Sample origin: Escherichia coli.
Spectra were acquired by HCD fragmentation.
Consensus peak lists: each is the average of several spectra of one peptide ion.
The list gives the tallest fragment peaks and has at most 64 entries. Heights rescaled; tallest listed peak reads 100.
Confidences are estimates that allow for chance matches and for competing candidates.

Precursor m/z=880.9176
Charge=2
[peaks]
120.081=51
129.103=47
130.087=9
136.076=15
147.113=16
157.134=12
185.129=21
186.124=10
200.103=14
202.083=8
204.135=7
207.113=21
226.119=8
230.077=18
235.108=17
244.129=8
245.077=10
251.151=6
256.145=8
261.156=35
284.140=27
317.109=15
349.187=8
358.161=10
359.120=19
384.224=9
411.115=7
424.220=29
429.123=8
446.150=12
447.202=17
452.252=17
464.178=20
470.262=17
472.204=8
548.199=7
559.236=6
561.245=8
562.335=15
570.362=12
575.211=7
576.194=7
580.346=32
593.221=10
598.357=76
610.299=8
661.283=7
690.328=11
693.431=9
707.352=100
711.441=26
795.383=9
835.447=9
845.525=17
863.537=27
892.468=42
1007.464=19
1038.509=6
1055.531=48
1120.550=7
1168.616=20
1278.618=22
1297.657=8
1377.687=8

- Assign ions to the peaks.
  {"147.113": "y1", "261.156": "y2", "424.220": "y3", "610.299": "y4", "707.352": "y5", "835.447": "y6", "892.468": "y7", "1055.531": "y8", "1168.616": "y9", "1297.657": "y10", "235.108": "b2", "464.178": "b4", "593.221": "b5", "129.103": "y1-H2O", "130.087": "y1-NH3", "244.129": "y2-NH3", "690.328": "y5-NH3", "1038.509": "y8-NH3", "575.211": "b5-H2O", "576.194": "b5-NH3", "207.113": "a2", "186.124": "int. GK", "202.083": "int. SN", "230.077": "int. ND", "245.077": "int. DE", "256.145": "int. PW-CO", "284.140": "int. PW", "317.109": "int. SND", "349.187": "int. YGK", "358.161": "int. DEL", "359.120": "int. NDE", "446.150": "int. SNDE", "447.202": "int. PWY", "472.204": "int. NDEL", "561.245": "int. PWYN", "120.081": "imm(F)", "136.076": "imm(Y)"}

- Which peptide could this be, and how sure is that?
  FSNDELYGKPWYNK, confident, 99%

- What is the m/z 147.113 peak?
  m/z 147.113 = y1; the last residue (K), charge 1+.

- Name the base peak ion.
  The identity of the m/z 707.352 peak is y5: the last 5 residues (PWYNK), charge 1+.

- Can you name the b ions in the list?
  b2, b4 and b5.